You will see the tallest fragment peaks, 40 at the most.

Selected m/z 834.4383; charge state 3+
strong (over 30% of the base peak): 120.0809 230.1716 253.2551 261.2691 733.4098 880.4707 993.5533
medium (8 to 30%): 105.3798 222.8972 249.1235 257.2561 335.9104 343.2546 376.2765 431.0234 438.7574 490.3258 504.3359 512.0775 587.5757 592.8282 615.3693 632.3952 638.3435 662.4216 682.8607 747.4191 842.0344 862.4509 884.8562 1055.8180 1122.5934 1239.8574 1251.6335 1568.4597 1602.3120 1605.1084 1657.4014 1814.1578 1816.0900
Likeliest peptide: [+229.1629]-LFQDFLEEFQLDDQQK[+229.1629]
Probability correct: 99%
Also possible: none
PTMs: a TMT 6/10/11-plex tag on the N-terminus and a TMT 6/10/11-plex tag on K16
Elemental formula: C109[13C]8H175N23[15N]2O35
Theoretical neutral mass: 2500.2892 Da
Cleavages seen: 12 of 15
Source protein: DNA replication licensing factor MCM6 (MGAL_10B011533, A0A8B6CMK8)
Location: 24-39
Organism: Mytilus galloprovincialis
Marked peaks: 120.0809 [immonium F] | 230.1716 [whole tag] | 343.2546 [b1] | 376.2765 [y1] | 490.3258 [b2] | 504.3359 [y2] | 615.3693 [y3-NH3] | 632.3952 [y3] | 733.4098 [b4] | 747.4191 [y4] | 862.4509 [y5] | 880.4707 [b5] | 993.5533 [b6] | 1122.5934 [b7] | 1251.6335 [b8]

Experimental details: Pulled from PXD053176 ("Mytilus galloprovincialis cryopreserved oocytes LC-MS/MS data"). The biological material was derived from Mytilus galloprovincialis. Protein extraction, acetone precipitation, TCEP reduction, iodoacetamide alkylation, trypsin digestion, TMT10plex labelling, multiplexing and pre-fractionation into 8 fractions; LC-ESI-MS/MS on an LTQ Orbitrap Elite. Recorded for this sample: material: oocytes; multiplexed conditions: seawater control, DMSO 1.5 M, ethylene glycol 1.5 M, each cryoprotectant with flash freezing or monitored slow freezing; fraction: 5. Proteins were digested with trypsin. MS instrument: LTQ Orbitrap Elite.